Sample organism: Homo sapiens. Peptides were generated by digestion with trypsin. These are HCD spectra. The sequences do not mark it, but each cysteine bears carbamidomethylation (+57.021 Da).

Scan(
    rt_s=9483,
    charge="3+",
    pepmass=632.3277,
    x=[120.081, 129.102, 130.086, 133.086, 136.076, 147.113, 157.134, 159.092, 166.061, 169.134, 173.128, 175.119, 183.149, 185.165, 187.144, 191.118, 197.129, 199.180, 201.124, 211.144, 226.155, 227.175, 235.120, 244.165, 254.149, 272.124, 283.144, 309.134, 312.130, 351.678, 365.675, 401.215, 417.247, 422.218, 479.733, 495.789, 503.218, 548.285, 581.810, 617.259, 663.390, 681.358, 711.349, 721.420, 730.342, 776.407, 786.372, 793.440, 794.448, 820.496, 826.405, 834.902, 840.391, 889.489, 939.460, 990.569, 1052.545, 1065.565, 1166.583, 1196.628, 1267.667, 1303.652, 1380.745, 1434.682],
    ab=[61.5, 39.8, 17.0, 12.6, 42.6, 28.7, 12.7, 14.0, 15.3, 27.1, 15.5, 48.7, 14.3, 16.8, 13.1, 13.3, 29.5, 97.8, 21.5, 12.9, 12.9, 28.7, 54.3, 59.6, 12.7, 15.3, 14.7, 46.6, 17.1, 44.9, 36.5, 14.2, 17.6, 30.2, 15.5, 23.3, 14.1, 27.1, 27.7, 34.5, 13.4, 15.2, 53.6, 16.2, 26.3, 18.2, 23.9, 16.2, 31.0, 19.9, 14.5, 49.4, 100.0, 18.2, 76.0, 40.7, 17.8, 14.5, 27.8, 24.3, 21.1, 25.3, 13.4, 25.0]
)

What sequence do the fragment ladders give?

The 3+ precursor at m/z 632.3277 corresponds to a neutral mass of 1893.961 Da.

y series (read from the C-terminus; start 19.018, water plus a proton):
y1 175.119: +156.101 = R
y3 417.247: +242.128 = perhaps E + L/I, or K + N (order unknown)
y4 548.285: +131.038 = M
y5 711.349: +163.064 = Y
y6 840.391: +129.042 = E
y7 939.460: +99.069 = V
y8 1052.545: +113.085 = L/I
y9 1166.583: +114.038 = N
y10 1303.652: +137.069 = H
y11 1434.682: +131.030 = M
MH+ - last y ion: 460.29 = residues not identified by this step

Result: [460.29]MHNLVEYM[242.128]R, incomplete where a mass is shown. Each L may be isoleucine.

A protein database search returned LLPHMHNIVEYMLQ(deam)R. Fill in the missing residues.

- LLPH: calculated 460.280, observed 460.29
- LQ(deam): calculated 242.127, observed 242.128
Whole peptide: calculated 1893.959 Da, measured 1893.961.

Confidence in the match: 0.99
Assignments:
y_6: 840.391
a_2: 199.180
y_7: 939.460
y_5: 711.349
y_13 2+: 834.902
y_1: 175.119
immonium Y: 136.076
internal PHMHN: 617.259
b_7 2+: 422.218
b_2: 227.175
y_9: 1166.583
y_4: 548.285
internal PHMHNI: 730.342
y_10: 1303.652
y_11: 1434.682
y_12 2+: 786.372
y_8: 1052.545
y_3: 417.247
b_7-NH3: 826.405
internal PHMH: 503.218